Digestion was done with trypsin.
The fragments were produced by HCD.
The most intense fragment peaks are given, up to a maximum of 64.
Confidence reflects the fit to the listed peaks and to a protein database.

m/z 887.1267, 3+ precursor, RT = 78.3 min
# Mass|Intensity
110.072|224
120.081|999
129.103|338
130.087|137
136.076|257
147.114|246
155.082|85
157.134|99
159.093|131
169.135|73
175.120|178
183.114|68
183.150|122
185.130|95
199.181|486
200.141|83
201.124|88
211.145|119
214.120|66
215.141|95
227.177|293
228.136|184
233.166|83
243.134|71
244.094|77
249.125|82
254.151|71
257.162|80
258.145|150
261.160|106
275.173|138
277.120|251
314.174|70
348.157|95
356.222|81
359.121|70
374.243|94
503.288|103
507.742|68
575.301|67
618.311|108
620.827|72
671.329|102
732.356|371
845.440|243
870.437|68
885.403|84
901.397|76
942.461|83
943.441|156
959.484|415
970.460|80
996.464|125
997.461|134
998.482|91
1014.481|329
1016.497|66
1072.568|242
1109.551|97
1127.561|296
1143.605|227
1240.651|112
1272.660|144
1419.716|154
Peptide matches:
  IIETAGDNEALLFEALNINDEVQK - 0.90
Precursor mass error: +7.3 ppm; Explained intensity: 78%; Bonds covered: 17 of 23; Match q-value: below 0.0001; Measured neutral mass: 2658.358 Da; Order not shown by the fragments: T4-E9
Peak assignments:
120.081	imm F
199.181	a2
959.484	y8
732.356	y6
129.103	y1-H2O
1014.481	b10
1127.561	b11
227.177	b2
277.120	int FE
147.114	y1
845.440	y7
1072.568	y9
1143.605	y10
228.136	int LN
943.441	b9
1419.716	y12
258.145	y2-NH3
1272.660	y11
275.173	y2
130.087	y1-NH3
997.461	b10-NH3
996.464	b10-H2O
1240.651	b12
618.311	y5
261.160	int LF
503.288	y4
157.134	int AL-CO
1109.551	b11-H2O
185.130	int AL
215.141	int IE-CO
348.157	int FEA
374.243	y3
942.461	y8-NH3
200.141	int LN-CO
233.166	int LF-CO
249.125	int FE-CO
356.222	b3
257.162	y2-H2O
244.094	int NE
243.134	int IE
314.174	int EAL
359.121	int DNE